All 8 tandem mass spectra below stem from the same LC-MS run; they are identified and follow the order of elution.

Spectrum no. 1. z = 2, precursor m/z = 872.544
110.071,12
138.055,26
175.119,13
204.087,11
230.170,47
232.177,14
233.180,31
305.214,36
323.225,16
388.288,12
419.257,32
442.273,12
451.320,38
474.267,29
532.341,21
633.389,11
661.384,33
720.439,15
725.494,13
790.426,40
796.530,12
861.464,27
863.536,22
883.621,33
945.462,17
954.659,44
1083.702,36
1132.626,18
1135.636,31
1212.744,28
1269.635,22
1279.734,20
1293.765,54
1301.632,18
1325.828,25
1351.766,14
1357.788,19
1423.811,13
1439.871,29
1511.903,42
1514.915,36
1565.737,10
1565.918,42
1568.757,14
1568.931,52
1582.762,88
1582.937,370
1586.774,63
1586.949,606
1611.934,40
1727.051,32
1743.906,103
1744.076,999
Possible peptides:
1. (+304.21)-NLEEAK(+304.21)K(+304.21) (prob. 90%)
Order taken from the database: none
Identified fragments:
1744.076: precursor
1293.765: b6
954.659: y3
790.426: b4
451.320: y1
305.214: whole tag
1083.702: y4
883.621: y2
661.384: b3
419.257: b1
1212.744: y5
861.464: b5
1325.828: y6
863.536: precursor-H2O 2+
532.341: b2
633.389: a3

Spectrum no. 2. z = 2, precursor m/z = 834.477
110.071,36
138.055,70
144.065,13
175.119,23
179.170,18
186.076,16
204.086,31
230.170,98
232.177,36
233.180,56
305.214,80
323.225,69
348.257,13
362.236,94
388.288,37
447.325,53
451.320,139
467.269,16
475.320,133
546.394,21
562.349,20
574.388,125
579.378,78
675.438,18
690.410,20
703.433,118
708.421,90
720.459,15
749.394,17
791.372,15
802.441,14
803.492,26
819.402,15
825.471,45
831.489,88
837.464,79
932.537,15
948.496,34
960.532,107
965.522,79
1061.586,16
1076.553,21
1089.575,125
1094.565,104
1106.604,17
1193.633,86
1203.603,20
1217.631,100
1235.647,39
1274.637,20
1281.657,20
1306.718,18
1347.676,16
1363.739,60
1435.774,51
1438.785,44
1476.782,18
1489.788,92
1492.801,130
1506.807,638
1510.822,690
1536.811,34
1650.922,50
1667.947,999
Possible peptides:
1. (+304.21)-GIVEQEEQK(+304.21) (prob. 99%)
Order taken from the database: none
Identified fragments:
1667.947: precursor
451.320: y1
475.320: b2
574.388: b3
1089.575: b7
703.433: b4
960.532: b6
1094.565: y6
1217.631: b8
362.236: b1
708.421: y3
831.489: b5
1193.633: y7
305.214: whole tag
965.522: y5
837.464: y4
579.378: y2
447.325: a2
825.471: precursor-H2O 2+
948.496: y5-NH3
803.492: a5
1076.553: y6-H2O
546.394: a3
562.349: y2-NH3
690.410: y3-H2O
675.438: a4
1306.718: y8
1061.586: a7
932.537: a6

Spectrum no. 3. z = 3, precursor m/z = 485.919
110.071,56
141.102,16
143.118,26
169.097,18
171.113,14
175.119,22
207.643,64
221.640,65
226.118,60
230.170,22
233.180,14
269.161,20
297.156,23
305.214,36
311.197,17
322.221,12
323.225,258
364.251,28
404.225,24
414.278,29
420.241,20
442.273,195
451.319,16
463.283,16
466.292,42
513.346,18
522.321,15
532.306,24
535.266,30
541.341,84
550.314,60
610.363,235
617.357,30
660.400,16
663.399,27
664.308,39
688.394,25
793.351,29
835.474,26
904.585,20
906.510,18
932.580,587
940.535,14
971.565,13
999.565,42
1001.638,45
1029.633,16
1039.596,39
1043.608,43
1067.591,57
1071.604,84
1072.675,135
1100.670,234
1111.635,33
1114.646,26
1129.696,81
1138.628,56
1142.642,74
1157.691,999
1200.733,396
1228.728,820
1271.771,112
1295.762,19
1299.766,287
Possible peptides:
1. (+304.21)-TGSLEEMTQR (prob. 90%)
Order taken from the database: T1-G2, T8-Q9
Identified fragments:
550.314: b3
664.308: y5
305.214: whole tag
535.266: y4
793.351: y6
663.399: b4
404.225: y3
532.306: b3-H2O
175.119: y1
463.283: b2
522.321: a3

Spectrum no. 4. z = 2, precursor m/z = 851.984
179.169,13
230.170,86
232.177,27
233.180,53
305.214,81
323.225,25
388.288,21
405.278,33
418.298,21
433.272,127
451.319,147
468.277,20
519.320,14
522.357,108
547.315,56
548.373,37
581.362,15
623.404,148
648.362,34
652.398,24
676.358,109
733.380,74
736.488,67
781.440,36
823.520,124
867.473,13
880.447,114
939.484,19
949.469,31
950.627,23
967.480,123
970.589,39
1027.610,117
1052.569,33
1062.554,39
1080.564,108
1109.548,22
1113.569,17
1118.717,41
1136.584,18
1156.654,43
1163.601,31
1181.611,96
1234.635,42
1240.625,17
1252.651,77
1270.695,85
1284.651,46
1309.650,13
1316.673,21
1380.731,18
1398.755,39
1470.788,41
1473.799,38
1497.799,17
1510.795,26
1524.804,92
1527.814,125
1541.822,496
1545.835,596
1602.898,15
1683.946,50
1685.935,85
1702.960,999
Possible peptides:
1. (+304.21)-QNEGFSLTAK(+304.21) (prob. 99%)
Order taken from the database: none
Identified fragments:
1702.960: precursor
623.404: y3
451.319: y1
433.272: b1
823.520: y5
967.480: b6
1027.610: y7
880.447: b5
676.358: b3
522.357: y2
1080.564: b7
1181.611: b8
1270.695: y9
305.214: whole tag
1252.651: b9
733.380: b4
736.488: y4
547.315: b2
1156.654: y8
1234.635: b9-H2O
1062.554: b7-H2O
970.589: y6
648.362: a3
405.278: a1
1052.569: a7
1163.601: b8-H2O
949.469: b6-H2O
939.484: a6
519.320: a2

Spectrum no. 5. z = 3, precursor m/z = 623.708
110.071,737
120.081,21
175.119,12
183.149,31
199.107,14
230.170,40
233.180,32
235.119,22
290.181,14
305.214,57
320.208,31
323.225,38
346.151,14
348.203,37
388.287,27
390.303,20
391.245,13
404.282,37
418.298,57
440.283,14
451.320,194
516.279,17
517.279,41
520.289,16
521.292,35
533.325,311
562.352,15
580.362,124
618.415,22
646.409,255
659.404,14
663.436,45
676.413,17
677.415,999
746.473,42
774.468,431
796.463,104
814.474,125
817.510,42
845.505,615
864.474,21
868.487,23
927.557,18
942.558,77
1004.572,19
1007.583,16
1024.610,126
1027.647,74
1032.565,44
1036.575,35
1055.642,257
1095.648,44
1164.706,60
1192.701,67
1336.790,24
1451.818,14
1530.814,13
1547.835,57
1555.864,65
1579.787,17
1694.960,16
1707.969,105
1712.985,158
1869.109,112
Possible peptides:
1. (+304.21)-LDIQAPLHPEK(+304.21) (prob. 99%)
Order taken from the database: none
Identified fragments:
677.415: y3
110.071: immonium H
845.505: b5
774.468: b4
533.325: b2
1055.642: b7
646.409: b3
451.320: y1
1024.610: y6
814.474: y4
580.362: y2
1869.109: precursor
796.463: y4-H2O
942.558: b6
1027.647: a7
1192.701: b8
1164.706: a8
418.298: b1
305.214: whole tag
1095.648: y7
817.510: a5
746.473: a4
348.203: internal PLH
1336.790: y9
235.119: internal HP
618.415: a3
390.303: a1
927.557: y5
1007.583: y6-NH3
562.352: y2-H2O
1451.818: y10
659.404: y3-H2O

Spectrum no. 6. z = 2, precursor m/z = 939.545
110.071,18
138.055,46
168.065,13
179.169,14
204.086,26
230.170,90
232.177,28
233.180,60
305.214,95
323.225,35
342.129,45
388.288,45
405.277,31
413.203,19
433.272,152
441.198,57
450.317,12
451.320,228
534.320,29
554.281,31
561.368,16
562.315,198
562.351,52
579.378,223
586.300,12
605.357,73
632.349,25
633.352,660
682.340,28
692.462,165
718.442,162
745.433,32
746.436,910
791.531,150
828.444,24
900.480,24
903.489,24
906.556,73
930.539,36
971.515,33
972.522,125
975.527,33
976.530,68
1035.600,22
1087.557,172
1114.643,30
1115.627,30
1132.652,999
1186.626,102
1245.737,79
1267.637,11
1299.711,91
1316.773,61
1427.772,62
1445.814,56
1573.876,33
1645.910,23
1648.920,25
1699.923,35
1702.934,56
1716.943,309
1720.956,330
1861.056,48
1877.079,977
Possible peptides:
1. (+304.21)-QEAIPEDVIQK(+304.21) (prob. 99%)
Order taken from the database: none
Identified fragments:
1132.652: y7
746.436: b4
633.352: b3
451.320: y1
579.378: y2
562.315: b2
1087.557: b7
692.462: y3
718.442: a4
433.272: b1
791.531: y4
1186.626: b8
305.214: whole tag
1299.711: b9
1245.737: y8
605.357: a3
906.556: y5
1427.772: b10
1316.773: y9
441.198: internal PEDV
1445.814: y10
562.351: y2-NH3
342.129: internal PED
930.539: precursor-H2O 2+
554.281: internal PEDVI
405.277: a1
1115.627: y7-NH3
1114.643: y7-H2O
534.320: a2
682.340: internal PEDVIQ
1035.600: y6
561.368: y2-H2O

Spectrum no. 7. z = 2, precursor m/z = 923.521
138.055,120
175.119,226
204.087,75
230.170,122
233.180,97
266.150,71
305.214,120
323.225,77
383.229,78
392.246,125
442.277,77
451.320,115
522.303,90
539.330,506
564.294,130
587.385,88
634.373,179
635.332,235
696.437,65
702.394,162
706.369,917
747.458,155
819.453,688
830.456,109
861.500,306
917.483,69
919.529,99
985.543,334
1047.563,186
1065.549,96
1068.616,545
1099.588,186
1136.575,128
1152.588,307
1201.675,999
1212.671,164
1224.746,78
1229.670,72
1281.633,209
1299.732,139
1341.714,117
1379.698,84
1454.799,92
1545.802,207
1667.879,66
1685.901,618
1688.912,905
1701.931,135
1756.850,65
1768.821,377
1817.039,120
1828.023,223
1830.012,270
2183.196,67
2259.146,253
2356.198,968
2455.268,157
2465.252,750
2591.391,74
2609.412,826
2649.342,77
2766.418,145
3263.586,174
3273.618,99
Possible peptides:
1. (+304.21)-SLELNPNNSTALLR (prob. 90%)
Order taken from the database: P6-L13
Identified fragments:
985.543: y9
861.500: b5
175.119: y1
1099.588: y10
634.373: b3
1212.671: y11
747.458: b4
392.246: b1
305.214: whole tag
1341.714: y12
1454.799: y13

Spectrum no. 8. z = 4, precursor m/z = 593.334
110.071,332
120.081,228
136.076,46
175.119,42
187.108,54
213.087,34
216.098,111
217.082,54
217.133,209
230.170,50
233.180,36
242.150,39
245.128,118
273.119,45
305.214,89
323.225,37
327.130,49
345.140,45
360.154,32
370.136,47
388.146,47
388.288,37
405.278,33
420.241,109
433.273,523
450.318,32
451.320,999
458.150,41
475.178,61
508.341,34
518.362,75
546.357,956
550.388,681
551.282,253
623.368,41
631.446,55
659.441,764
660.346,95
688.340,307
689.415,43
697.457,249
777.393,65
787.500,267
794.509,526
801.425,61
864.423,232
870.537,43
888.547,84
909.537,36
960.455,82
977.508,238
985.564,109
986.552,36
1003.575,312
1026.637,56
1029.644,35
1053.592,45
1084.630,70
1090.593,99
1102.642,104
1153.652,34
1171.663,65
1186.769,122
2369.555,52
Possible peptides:
1. (+304.21)-QLLQTDVSQGSDPFVK(+304.21) (prob. 99%)
Order taken from the database: S8-Q9, G10-S11
Identified fragments:
451.320: y1
546.357: b2
659.441: b3
550.388: y2
794.509: y4
433.273: b1
1003.575: b6
787.500: b4
697.457: y3
120.081: immonium F
217.133: internal PF-CO
245.128: internal PF
216.098: internal SQ
985.564: b6-H2O
1102.642: b7
305.214: whole tag
888.547: b5
518.362: a2
1084.630: b7-H2O
1171.663: b8-H2O
631.446: a3
187.108: internal VS
217.082: internal TD
327.130: internal QTD-H2O
388.146: internal QGSD
1053.592: y7
345.140: internal QTD
273.119: internal SQG
870.537: b5-H2O
242.150: internal LQ
986.552: b6-NH3
909.537: y5
213.087: internal DP
405.278: a1
360.154: internal DPF

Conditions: The sample derives from Rattus norvegicus. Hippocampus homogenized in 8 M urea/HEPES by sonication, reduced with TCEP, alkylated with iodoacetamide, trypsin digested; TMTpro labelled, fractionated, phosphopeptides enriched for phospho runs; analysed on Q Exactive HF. Experimental condition: material: hippocampus; time: aged (70 weeks old at start); tmt mix: ethanol gavage and water gavage rats; fraction: 17. Proteolysis was carried out with trypsin. MS used: Q Exactive HF.